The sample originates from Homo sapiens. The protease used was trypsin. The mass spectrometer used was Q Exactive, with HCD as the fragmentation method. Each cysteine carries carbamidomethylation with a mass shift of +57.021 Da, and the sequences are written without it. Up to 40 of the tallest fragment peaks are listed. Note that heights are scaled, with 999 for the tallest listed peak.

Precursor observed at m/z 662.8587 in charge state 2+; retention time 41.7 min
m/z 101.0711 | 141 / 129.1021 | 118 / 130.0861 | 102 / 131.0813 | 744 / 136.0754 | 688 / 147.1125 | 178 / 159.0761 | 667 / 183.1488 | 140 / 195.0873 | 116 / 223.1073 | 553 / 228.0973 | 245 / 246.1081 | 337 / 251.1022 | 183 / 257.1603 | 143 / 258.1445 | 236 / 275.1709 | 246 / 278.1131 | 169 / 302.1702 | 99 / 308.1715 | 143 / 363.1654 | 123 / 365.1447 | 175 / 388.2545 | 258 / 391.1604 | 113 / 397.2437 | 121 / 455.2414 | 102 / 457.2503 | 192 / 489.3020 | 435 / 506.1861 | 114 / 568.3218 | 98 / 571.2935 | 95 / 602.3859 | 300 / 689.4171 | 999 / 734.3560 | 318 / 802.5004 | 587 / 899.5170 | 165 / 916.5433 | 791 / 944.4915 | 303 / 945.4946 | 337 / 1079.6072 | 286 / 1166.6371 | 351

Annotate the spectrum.
y1	147.1125
y2	275.1709
y3	388.2545
y4	489.3020
y5	602.3859
y6	689.4171
y7	802.5004
y8	916.5433
y9	1079.6072
y10	1166.6371
b2	159.0761
b3	246.1081
y1-H2O	129.1021
y1-NH3	130.0861
y2-H2O	257.1603
y2-NH3	258.1445
y8-NH3	899.5170
b3-H2O	228.0973
b4-H2O	391.1604
b5-NH3	506.1861
a2	131.0813
SY-CO internal	223.1073
SY internal	251.1022
YN internal	278.1131
SLT internal	302.1702
SYN internal	365.1447
imm. Q	101.0711
imm. Y	136.0754

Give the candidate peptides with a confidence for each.
1. SASYNLSLTLQK	high, 99%
Probable co-eluting peptide: GHLFLQTDQPIYNPGQR, 3+, precursor 662.01. Ions: b2 195.0873, b3 308.1715, b4 455.2414, y4 457.2503, b5 568.3218, y5 571.2935, y6 734.3560, y8 944.4915